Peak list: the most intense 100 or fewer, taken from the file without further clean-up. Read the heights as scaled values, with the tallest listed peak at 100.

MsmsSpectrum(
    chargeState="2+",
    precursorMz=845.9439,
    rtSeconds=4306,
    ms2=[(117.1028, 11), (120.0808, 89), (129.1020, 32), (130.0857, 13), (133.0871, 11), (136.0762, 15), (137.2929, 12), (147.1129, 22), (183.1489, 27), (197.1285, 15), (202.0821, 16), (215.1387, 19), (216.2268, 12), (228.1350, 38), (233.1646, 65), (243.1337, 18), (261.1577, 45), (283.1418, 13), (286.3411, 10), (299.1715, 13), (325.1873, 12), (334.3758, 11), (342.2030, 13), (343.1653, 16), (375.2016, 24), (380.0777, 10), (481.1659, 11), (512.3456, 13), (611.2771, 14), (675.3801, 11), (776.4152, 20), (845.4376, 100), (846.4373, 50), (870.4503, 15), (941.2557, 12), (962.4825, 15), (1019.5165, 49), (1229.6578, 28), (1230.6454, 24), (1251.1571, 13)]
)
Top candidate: FLNSPIGWTSEVVNK (0.99)
Share of listed intensity explained: 49%
Bond coverage: 8 of 14
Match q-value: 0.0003
Precursor neutral mass: 1689.873 Da
Ion assignments:
  120.0808 Imm-F
  233.1646 a2
  1019.5165 y9
  261.1577 b2
  228.1350 LN internal
  129.1020 y1-H2O
  1229.6578 y11
  375.2016 b3
  147.1129 y1
  776.4152 y7
  202.0821 NS internal
  962.4825 y8
  130.0857 y1-NH3
  675.3801 y6

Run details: Digested with trypsin. The measurements used Q Exactive as the mass spectrometer and HCD for fragmentation.